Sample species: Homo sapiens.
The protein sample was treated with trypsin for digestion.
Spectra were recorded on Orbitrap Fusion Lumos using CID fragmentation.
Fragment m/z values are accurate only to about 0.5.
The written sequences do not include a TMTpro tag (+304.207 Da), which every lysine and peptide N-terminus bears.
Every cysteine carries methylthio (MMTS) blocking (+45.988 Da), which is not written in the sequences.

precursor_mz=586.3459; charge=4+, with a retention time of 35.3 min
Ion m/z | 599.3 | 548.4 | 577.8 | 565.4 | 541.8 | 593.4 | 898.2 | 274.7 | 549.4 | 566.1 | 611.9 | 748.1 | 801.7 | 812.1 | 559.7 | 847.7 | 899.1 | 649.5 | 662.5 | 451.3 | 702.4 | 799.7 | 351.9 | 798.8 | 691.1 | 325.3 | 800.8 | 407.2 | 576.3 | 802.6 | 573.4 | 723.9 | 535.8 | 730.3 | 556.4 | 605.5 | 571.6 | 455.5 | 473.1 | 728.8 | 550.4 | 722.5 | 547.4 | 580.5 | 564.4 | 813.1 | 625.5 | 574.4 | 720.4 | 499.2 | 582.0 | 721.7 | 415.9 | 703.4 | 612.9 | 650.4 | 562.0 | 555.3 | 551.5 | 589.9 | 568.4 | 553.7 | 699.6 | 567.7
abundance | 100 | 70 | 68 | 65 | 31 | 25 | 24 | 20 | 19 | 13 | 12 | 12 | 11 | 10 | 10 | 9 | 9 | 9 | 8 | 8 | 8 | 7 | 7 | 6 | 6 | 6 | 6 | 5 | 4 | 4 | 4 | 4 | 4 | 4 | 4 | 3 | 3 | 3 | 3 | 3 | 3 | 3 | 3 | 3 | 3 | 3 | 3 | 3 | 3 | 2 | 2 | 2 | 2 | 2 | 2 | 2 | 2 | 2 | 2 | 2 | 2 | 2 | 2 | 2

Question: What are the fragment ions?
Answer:
m/z 274.7: y2^2
m/z 451.3: y1
m/z 548.4: y2
m/z 549.4: y2 isotope
m/z 611.9: b7^2
m/z 649.5: y3
m/z 650.4: y3 isotope
m/z 662.5: b8^2
m/z 691.1: b9^2
m/z 720.4: y4
m/z 748.1: b10^2
m/z 812.1: b11^2
m/z 847.7: b12^2
m/z 898.2: b13^2

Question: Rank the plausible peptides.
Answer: KGQGTAATGNQATPK (99%)